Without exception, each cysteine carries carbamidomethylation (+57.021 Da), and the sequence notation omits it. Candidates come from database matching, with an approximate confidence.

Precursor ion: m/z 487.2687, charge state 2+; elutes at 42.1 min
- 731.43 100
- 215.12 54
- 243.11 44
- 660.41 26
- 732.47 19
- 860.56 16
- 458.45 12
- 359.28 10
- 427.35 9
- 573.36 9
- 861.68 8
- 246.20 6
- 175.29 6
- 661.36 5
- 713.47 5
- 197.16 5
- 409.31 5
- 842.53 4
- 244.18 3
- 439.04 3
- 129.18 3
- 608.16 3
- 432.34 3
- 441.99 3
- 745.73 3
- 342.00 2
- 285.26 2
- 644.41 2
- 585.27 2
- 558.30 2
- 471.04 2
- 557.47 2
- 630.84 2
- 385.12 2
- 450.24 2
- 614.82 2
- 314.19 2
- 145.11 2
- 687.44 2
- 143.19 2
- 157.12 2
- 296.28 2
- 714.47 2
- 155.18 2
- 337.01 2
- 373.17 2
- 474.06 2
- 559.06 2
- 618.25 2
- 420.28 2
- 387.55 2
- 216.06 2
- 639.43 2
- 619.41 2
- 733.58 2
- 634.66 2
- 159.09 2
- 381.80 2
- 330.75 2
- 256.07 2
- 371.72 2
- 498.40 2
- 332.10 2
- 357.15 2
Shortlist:
1. IEASDVLAR	0.99
Formula: C41H72N12O15 | Precursor mass error: -1.2 ppm | Cleavages seen: 8 of 8 | Species: Methylorubrum extorquens
Labelled peaks: {"175.29": "y1", "215.12": "a2", "243.11": "b2", "246.20": "y2", "314.19": "b3", "359.28": "y3", "458.45": "y4", "573.36": "y5", "660.41": "y6", "661.36": "y6 13C", "713.47": "y7-H2O", "731.43": "y7", "732.47": "y7 13C", "842.53": "y8-H2O", "860.56": "y8", "861.68": "y8 13C"}

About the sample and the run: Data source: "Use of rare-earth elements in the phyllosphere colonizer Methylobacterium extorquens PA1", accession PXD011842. Sample origin: Methylorubrum extorquens PA1. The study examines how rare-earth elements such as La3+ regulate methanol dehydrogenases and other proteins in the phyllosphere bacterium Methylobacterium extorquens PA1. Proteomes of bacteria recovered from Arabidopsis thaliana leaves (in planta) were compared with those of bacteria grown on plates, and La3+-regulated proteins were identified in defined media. Conditions of this sample: strain: PA1; material: bacterial cells. enzyme=trypsin. Acquisition: HCD on Orbitrap Fusion. Fragment masses are of low resolution, good to about 0.5 m/z.